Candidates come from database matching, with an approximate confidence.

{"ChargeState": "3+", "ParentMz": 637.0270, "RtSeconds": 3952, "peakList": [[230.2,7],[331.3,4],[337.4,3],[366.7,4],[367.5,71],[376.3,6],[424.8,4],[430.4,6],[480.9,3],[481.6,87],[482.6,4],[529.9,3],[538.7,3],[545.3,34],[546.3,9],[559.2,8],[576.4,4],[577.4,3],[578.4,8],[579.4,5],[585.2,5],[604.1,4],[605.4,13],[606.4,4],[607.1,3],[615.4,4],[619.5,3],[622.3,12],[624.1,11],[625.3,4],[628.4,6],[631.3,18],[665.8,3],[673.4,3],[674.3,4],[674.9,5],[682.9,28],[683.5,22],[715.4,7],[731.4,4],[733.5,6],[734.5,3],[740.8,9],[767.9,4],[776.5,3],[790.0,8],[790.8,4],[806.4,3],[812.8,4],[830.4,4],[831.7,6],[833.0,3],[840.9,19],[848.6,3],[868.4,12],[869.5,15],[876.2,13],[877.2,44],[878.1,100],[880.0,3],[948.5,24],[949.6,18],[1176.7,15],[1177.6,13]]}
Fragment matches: [(331.3, "b1"), (367.5, "y2^2"), (376.3, "y1"), (430.4, "b2"), (481.6, "y4^2"), (545.3, "b3"), (546.3, "b3 iso1"), (631.3, "precursor-H2O^3"), (682.9, "y7^2"), (733.5, "y2"), (734.5, "y2 iso1"), (740.8, "y8^2"), (790.0, "y9^2"), (848.6, "y3"), (948.5, "b6"), (949.6, "b6 iso1"), (1176.7, "b8"), (1177.6, "b8 iso1")]
Possible identities:
* [TMT6plex]-TVDC[Carbamidomethyl]QDIDK[TMT6plex]K[TMT6plex] (99%)
PTMs: a TMT 6/10/11-plex tag on the N-terminus, carbamidomethylation on C4, a TMT 6/10/11-plex tag on K9 and a TMT 6/10/11-plex tag on K10 | Calculated mass: 1908.0595 Da | Mass error: -0.2 ppm | Share of listed intensity explained: 47% | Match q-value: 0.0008 | From protein: COP9 signalosome complex subunit 6 (PAPYR_9904, A0ABQ8U741) | Location: 117-126 | Termini: one end was not made by the enzyme

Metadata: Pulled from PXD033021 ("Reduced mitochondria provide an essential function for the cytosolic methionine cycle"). The sample comes from Paratrimastix pyriformis. Sample conditions: material: cells; tmt channels: differential centrifugation subcellular fractions (LOPIT). Peptides were produced with trypsin as the protease. Instrument: Orbitrap Fusion, CID. The fragment scans are low resolution (about ±0.5 m/z).